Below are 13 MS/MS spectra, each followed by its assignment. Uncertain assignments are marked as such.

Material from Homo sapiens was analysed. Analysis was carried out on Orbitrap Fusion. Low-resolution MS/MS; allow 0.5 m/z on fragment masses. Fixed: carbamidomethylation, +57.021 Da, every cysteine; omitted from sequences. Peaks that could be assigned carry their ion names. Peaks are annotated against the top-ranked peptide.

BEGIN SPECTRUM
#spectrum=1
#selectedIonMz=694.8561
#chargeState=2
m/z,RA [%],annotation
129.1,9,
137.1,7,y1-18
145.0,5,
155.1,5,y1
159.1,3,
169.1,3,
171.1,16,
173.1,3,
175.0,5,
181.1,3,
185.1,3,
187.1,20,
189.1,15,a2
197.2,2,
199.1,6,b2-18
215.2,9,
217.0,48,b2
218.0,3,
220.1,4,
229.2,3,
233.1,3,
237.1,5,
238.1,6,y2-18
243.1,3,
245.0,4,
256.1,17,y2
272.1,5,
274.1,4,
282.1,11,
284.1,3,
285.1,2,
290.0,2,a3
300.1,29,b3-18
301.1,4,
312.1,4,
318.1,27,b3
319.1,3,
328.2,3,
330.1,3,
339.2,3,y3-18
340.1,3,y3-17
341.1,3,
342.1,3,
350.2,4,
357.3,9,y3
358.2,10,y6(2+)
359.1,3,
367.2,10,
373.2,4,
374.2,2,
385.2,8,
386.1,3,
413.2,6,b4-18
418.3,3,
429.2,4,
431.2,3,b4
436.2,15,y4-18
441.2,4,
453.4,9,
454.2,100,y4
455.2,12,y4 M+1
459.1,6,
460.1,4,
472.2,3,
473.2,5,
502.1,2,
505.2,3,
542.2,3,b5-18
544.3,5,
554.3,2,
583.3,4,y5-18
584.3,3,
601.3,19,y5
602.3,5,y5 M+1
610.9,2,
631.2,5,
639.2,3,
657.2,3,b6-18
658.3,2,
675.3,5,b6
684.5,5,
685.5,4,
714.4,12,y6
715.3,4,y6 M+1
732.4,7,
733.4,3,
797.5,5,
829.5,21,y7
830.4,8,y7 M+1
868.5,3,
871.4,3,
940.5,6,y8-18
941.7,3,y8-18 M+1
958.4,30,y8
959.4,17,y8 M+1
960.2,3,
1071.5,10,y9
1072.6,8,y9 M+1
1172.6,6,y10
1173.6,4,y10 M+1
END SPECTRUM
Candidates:
#1 TDTLEDLFPTTK[Label:13C(6)15N(2)] - confident
Share of listed intensity explained: 63%
Source protein: X-ray repair cross-complementing protein 5 (XRCC5, P13010)

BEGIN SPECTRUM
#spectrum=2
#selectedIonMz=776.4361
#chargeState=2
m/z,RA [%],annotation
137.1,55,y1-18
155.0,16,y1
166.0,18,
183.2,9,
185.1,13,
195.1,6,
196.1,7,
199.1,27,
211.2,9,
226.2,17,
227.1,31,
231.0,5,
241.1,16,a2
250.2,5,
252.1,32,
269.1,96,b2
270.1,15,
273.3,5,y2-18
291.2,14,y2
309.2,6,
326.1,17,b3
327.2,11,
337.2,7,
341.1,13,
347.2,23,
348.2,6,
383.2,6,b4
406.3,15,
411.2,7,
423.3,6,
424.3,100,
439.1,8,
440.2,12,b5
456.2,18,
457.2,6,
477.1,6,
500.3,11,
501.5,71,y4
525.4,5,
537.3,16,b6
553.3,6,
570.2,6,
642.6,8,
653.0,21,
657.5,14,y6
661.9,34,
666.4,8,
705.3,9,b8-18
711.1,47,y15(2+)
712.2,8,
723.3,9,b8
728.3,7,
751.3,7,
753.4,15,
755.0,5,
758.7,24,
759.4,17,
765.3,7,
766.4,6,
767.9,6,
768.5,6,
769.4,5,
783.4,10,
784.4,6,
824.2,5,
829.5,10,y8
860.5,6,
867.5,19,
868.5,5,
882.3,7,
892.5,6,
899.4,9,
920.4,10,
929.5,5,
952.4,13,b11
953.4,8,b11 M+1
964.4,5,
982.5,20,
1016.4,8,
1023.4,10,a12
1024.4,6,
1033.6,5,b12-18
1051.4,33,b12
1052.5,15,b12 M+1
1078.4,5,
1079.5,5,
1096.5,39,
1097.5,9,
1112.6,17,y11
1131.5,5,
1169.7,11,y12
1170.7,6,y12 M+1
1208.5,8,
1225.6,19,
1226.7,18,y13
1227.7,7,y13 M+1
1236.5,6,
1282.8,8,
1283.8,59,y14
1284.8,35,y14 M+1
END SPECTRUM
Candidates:
#1 MHGGGPSVTAGVPLK[Label:13C(6)15N(2)]K[Label:13C(6)15N(2)] - confident
Share of listed intensity explained: 43%
Source protein: Monofunctional C1-tetrahydrofolate synthase, mitochondrial (MTHFD1L, Q6UB35)

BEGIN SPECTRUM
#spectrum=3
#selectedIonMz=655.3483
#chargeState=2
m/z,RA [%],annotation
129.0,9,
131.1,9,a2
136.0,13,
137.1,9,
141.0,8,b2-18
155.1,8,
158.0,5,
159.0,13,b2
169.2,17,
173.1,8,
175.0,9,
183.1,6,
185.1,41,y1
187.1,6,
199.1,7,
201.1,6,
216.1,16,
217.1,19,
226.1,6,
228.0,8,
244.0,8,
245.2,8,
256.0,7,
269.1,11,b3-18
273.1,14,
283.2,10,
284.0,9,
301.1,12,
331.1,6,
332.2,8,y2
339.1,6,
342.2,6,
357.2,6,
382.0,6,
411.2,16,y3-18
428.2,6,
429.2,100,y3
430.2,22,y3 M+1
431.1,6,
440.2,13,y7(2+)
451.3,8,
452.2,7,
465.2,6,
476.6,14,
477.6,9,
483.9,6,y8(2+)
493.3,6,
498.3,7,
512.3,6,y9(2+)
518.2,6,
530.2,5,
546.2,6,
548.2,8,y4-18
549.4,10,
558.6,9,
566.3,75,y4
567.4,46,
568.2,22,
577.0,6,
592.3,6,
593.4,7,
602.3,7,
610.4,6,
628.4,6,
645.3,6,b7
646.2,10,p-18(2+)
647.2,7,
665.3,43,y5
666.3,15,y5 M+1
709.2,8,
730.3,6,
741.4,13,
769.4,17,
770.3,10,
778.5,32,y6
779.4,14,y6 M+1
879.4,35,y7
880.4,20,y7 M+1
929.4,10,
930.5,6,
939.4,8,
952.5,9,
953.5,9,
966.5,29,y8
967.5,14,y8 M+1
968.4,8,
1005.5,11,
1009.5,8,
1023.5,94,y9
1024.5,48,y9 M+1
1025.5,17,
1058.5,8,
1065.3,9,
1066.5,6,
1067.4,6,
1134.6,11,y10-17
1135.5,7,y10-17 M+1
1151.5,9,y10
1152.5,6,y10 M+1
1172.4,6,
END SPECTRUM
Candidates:
#1 ASQGSTLVHPFR[Label:13C(6)15N(4)] - confident
Share of listed intensity explained: 53%
Source protein: Nucleolar protein 14 (NOP14, P78316)

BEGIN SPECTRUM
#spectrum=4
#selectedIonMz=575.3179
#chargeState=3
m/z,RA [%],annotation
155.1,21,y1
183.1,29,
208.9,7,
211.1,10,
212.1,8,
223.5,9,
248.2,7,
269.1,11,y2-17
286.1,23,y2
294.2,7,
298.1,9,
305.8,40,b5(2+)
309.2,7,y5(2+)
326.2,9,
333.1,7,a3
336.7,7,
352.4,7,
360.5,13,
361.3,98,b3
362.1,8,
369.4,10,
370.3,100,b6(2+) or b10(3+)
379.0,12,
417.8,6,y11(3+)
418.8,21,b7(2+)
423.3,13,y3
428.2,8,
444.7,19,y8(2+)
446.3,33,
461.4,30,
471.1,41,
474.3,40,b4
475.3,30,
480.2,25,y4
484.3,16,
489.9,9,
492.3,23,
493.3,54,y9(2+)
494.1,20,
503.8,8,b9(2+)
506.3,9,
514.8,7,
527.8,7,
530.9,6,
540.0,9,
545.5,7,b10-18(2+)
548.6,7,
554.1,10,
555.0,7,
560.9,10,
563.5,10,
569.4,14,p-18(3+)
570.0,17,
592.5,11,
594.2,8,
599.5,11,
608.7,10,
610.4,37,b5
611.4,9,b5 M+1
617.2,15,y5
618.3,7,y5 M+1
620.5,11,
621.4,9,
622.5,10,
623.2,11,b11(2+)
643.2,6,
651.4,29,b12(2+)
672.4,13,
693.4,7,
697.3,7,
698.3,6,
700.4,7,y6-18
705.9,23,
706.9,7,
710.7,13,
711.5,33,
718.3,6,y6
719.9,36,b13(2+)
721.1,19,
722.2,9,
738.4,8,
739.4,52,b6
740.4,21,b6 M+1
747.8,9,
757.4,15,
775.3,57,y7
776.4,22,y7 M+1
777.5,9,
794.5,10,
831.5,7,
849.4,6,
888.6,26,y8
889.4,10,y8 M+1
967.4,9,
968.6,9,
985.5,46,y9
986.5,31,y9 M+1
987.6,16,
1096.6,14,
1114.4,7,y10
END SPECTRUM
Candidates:
#1 R[Label:13C(6)15N(4)]GHIK[Label:13C(6)15N(2)]EPLGTHGHMK[Label:13C(6)15N(2)] - confident
Share of listed intensity explained: 55%
Source protein: Pre-rRNA-processing protein TSR1 homolog (TSR1, Q2NL82)

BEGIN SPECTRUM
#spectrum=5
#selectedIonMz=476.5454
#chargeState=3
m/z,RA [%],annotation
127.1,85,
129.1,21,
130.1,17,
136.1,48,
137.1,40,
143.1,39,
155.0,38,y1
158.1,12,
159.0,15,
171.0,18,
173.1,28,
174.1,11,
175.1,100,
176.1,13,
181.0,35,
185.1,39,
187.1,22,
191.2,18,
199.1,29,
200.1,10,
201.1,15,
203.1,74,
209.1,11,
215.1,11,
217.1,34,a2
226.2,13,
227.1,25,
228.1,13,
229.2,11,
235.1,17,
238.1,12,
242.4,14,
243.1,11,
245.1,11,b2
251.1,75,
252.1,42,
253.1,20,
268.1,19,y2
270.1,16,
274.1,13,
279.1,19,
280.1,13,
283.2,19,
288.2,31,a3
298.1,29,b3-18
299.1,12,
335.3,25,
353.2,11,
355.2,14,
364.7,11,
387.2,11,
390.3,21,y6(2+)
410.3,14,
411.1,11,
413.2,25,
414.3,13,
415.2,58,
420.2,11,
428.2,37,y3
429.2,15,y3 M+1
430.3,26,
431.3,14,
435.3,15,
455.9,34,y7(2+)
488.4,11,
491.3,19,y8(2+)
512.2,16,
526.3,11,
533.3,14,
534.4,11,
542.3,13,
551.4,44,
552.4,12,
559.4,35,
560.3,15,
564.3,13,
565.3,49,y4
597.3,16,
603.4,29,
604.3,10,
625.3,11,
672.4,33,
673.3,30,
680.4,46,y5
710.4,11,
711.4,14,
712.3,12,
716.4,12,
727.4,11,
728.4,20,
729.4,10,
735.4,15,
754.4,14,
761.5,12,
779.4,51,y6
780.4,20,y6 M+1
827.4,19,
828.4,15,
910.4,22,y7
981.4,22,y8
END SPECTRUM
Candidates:
#1 EDAMAMVDHCLK[Label:13C(6)15N(2)] - confident
Share of listed intensity explained: 22%
Source protein: Matrin-3 (MATR3, P43243)

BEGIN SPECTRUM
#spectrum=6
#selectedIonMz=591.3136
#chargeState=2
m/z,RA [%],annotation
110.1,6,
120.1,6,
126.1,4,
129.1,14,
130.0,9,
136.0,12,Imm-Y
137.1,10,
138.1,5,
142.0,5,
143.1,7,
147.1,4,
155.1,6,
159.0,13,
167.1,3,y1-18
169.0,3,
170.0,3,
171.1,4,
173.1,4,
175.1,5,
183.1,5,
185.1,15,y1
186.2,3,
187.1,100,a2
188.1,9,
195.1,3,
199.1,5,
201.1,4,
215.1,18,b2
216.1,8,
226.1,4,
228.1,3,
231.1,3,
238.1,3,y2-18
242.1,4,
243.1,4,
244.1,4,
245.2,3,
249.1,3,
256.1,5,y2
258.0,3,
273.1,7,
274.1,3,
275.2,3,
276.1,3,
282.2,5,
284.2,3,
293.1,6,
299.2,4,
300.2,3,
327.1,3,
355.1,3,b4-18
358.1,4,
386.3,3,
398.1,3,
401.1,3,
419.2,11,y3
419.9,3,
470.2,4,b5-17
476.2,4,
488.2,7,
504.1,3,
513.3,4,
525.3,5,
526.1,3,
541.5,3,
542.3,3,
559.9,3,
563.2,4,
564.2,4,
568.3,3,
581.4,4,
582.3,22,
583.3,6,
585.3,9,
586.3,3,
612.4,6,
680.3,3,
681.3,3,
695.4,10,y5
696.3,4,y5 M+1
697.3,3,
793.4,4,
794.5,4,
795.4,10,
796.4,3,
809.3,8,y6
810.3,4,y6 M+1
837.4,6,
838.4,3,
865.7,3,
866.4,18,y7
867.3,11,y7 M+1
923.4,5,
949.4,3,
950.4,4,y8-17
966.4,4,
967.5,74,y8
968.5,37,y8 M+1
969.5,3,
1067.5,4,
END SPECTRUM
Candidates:
#1 TITGNIYYAR[Label:13C(6)15N(4)] - confident
Share of listed intensity explained: 47%
Source protein: Protein FAM83D (FAM83D, Q9H4H8)

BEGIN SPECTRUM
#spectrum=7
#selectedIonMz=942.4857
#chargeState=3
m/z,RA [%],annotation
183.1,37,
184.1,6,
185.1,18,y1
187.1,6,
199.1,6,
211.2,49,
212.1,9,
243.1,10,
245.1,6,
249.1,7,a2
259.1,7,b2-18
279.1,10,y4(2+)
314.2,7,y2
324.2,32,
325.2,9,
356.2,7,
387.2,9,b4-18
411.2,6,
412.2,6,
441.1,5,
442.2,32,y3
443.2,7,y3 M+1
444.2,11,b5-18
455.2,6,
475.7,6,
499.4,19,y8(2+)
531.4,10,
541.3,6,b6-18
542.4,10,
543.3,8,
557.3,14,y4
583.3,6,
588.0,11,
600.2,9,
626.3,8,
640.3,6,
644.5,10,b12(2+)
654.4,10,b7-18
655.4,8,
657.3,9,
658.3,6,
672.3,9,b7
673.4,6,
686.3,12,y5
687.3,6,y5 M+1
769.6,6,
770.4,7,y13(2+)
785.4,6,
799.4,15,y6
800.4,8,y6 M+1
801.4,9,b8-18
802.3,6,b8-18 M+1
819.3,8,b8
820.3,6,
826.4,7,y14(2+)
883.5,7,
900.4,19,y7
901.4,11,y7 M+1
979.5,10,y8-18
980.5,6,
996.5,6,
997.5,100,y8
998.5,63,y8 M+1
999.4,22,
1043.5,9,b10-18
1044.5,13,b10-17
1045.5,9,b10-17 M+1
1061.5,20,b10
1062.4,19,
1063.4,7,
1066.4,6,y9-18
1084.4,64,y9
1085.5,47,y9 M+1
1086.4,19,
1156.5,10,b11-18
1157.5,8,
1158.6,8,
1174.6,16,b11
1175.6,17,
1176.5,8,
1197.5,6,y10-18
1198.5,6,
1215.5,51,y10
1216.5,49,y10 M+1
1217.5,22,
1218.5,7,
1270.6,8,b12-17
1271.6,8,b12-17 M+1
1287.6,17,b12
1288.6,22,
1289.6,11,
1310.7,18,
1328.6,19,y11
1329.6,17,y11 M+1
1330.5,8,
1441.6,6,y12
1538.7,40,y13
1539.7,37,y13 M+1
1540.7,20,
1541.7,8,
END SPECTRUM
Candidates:
#1 EFGAGPLFNQILPLLMSPTLEDQER[Label:13C(6)15N(4)] - confident
Share of listed intensity explained: 62%
Source protein: Splicing factor 3B subunit 1 (SF3B1, O75533)

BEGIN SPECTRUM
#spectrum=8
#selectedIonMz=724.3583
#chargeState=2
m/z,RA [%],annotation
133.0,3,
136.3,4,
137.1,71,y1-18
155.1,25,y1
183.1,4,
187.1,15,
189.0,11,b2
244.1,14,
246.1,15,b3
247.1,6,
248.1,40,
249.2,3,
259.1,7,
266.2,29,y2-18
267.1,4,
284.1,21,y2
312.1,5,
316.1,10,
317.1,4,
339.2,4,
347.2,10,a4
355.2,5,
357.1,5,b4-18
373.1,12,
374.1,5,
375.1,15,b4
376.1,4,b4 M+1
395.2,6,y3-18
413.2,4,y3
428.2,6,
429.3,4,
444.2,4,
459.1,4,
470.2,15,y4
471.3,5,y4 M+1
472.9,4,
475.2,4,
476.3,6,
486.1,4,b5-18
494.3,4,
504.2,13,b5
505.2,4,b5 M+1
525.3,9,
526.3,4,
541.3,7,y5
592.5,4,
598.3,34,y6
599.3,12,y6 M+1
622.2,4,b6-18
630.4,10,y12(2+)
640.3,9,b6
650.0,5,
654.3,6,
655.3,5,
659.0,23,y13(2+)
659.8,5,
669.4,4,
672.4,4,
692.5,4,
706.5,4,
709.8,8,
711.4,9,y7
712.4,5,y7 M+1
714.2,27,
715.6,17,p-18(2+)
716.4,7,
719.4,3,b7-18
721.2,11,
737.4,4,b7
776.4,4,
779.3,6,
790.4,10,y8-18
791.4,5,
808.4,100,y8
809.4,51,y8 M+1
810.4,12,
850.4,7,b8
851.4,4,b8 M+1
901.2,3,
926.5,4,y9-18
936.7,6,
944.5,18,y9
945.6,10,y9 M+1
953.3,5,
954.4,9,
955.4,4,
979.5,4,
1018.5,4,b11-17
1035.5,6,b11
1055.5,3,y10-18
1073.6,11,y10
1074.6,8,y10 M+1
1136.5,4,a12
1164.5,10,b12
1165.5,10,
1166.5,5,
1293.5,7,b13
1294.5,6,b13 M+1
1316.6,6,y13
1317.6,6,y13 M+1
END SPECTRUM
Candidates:
#1 MGGEEK[Label:13C(6)15N(2)]PIGAGEEK[Label:13C(6)15N(2)] - confident
Share of listed intensity explained: 65%
Source protein: Threonine--tRNA ligase 1, cytoplasmic (TARS1, P26639)

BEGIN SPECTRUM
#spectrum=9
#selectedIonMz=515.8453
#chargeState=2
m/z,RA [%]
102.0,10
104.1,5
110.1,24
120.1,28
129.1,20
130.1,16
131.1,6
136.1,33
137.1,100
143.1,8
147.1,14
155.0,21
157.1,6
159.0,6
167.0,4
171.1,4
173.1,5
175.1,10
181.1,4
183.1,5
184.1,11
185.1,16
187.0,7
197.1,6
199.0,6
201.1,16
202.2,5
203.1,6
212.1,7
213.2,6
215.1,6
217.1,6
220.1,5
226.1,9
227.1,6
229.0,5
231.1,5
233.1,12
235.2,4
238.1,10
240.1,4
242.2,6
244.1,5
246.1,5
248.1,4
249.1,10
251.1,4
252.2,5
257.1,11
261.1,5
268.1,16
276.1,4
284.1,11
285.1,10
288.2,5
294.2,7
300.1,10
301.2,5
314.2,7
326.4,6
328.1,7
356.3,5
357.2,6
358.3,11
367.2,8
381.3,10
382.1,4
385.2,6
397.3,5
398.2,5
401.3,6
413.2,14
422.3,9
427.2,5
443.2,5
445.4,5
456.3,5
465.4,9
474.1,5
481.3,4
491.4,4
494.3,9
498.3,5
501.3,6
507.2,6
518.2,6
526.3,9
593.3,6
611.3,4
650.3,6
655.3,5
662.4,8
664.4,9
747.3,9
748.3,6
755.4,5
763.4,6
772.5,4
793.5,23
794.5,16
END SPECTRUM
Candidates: unidentified

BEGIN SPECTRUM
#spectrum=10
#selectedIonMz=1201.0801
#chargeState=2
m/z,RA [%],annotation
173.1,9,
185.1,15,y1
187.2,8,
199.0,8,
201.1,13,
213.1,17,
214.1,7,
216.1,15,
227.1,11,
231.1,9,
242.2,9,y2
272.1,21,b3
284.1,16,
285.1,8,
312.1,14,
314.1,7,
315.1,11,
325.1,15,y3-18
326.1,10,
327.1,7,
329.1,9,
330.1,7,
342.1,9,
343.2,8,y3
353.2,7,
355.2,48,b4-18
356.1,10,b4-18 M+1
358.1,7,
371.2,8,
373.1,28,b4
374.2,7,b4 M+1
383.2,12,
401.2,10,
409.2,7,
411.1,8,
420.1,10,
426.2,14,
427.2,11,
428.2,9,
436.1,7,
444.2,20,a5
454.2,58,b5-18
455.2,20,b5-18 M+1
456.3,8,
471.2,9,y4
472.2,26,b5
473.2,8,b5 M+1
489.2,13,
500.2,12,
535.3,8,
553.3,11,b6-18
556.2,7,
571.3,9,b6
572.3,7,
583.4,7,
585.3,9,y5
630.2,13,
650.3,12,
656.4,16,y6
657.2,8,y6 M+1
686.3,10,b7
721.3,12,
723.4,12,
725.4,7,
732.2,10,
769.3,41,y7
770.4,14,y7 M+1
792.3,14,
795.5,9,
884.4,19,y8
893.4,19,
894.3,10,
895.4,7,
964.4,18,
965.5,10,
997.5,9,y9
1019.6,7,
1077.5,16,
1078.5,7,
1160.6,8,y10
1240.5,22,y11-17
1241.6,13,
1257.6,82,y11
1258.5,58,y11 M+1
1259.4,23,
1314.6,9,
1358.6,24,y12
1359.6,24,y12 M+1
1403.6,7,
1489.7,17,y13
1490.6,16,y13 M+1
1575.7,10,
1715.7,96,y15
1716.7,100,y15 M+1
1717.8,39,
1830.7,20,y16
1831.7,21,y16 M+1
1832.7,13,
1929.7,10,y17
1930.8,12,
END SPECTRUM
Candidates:
#1 AAETVVDPEMTPYLDIANQTGR[Label:13C(6)15N(4)] - confident
Share of listed intensity explained: 58%
Source protein: NEDD8 ultimate buster 1 (NUB1, Q9Y5A7)

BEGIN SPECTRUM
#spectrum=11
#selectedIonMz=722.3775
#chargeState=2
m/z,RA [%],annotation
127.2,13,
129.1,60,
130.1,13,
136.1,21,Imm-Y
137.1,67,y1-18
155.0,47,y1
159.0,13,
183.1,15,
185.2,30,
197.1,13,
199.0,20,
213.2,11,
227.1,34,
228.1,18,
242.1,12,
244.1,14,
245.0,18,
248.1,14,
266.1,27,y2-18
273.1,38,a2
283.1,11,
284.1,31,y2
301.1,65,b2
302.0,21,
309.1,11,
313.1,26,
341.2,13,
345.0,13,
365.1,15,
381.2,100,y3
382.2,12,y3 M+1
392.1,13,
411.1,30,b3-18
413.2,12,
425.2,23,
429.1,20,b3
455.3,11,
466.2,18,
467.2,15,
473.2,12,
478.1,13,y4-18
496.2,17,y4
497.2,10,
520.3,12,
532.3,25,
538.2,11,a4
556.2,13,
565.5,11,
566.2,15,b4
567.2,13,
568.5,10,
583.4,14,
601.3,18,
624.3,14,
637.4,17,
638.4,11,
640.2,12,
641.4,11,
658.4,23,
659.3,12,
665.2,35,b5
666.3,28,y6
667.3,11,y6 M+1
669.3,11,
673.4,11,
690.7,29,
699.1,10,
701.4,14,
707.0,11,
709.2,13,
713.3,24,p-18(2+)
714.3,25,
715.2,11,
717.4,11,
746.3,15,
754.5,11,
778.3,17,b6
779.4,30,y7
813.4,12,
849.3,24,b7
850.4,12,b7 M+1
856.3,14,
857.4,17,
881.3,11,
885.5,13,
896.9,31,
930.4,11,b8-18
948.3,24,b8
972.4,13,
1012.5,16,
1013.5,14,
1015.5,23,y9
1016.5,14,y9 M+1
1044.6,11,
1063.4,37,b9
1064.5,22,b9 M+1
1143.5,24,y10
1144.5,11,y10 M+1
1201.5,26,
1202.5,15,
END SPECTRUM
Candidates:
#1 HYQHVLAVDPEK[Label:13C(6)15N(2)] - confident
Share of listed intensity explained: 44%
Source protein: Amyloid beta precursor like protein 2 (APLP2, Q06481)

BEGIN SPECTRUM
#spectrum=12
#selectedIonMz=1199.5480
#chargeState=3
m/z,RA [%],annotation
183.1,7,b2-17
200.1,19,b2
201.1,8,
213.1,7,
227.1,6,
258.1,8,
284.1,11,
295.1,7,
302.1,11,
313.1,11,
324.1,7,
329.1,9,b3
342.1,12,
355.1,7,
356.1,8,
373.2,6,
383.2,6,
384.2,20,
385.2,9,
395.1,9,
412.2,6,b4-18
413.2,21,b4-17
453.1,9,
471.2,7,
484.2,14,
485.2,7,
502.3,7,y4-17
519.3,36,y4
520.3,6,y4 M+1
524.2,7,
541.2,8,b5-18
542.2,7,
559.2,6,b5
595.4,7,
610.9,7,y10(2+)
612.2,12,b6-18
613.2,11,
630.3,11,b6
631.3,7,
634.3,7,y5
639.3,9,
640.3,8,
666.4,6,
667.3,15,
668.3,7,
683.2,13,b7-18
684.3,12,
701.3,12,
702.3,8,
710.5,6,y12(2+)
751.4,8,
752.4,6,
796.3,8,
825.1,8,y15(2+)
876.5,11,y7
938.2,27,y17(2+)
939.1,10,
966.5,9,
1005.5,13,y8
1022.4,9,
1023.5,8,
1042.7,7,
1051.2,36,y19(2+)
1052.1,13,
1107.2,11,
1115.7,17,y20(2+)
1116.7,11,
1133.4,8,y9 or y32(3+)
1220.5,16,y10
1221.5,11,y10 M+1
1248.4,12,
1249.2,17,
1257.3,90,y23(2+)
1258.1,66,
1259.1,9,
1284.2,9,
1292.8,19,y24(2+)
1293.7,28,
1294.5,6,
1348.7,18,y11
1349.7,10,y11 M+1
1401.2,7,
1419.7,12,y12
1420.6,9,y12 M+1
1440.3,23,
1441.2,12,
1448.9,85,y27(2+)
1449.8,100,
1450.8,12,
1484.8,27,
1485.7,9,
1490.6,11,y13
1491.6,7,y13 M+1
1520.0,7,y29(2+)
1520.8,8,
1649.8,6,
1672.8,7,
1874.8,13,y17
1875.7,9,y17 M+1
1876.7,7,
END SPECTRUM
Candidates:
#1 AQETEAAPSQAPADEPEPESAAAQSQENQDTR[Label:13C(6)15N(4)]PK[Label:13C(6)15N(2)] - confident
Share of listed intensity explained: 45%
Source protein: Melanoma-associated antigen D2 (MAGED2, Q9UNF1)

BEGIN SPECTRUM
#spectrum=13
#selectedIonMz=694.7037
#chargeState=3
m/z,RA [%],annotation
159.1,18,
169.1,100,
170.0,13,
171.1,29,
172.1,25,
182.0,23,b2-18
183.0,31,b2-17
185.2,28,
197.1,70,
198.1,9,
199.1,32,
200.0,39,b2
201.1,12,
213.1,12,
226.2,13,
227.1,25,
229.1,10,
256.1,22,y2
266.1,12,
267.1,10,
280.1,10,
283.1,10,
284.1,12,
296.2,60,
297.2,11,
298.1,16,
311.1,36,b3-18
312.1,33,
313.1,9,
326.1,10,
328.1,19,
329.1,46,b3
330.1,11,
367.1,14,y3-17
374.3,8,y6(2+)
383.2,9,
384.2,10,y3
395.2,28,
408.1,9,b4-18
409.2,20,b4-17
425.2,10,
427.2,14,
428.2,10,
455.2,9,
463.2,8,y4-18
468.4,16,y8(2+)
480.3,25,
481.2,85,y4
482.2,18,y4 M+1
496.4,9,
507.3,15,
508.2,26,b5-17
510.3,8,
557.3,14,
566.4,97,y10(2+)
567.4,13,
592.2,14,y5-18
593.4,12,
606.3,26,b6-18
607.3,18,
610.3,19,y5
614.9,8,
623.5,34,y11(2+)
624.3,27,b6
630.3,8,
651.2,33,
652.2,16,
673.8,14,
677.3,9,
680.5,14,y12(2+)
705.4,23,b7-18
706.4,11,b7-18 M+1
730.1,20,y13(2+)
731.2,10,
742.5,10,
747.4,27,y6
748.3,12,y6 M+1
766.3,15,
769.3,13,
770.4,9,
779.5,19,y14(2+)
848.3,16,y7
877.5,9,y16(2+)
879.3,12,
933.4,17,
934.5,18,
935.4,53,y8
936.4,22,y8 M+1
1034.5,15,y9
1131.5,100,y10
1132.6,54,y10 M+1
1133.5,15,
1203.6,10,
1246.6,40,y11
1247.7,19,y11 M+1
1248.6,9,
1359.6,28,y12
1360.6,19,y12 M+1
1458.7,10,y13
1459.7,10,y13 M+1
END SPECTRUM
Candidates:
#1 QAEPVVVLDPVSTHEPQTK[Label:13C(6)15N(2)] - confident
Share of listed intensity explained: 52%
Source protein: Shootin-1 (SHTN1, A0MZ66)